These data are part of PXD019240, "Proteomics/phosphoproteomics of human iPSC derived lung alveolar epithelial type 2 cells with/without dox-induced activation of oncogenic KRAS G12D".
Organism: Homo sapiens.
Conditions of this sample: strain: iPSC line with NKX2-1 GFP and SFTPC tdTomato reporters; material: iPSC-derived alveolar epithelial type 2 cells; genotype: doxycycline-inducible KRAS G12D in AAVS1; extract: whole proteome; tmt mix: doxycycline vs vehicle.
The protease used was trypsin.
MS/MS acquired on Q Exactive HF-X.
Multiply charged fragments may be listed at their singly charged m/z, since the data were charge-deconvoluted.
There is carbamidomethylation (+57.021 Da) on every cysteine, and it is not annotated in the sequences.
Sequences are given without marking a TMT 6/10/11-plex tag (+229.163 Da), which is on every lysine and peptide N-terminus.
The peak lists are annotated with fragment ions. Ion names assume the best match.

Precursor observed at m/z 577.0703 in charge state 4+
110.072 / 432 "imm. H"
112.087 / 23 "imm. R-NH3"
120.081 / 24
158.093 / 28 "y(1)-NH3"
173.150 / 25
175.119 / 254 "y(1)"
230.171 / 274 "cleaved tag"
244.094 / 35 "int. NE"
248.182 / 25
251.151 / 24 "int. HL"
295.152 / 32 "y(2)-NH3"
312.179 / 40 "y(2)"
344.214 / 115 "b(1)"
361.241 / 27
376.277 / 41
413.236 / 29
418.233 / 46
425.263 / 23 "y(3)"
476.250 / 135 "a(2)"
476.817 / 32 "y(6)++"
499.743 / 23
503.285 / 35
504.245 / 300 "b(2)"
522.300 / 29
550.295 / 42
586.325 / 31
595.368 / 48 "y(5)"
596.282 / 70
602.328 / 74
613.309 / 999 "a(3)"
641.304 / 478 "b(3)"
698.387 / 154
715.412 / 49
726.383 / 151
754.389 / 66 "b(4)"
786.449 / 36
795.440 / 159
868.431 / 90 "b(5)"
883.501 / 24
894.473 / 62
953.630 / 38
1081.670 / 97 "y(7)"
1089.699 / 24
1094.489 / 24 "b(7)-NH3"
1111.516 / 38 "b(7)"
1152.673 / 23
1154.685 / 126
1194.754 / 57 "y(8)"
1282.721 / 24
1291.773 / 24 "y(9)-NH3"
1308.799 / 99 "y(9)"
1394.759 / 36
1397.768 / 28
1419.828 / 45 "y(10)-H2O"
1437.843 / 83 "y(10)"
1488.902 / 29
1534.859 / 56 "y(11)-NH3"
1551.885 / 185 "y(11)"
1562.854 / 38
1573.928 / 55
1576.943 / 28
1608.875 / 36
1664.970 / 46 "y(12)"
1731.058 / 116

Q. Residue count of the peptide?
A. It has 15 residues.

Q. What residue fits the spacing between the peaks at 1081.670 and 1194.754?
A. A difference of 113.084 is observed; it matches leucine or isoleucine (L/I), residue mass 113.084.

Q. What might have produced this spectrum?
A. NCHLNENIEKGLLHR
Confidence in the match: confident, 99%
Other possibilities: none close

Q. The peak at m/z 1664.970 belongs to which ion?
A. The ion y(12) gives the peak at m/z 1664.970; it corresponds to the last 12 residues (LNENIEKGLLHR), charge 1+.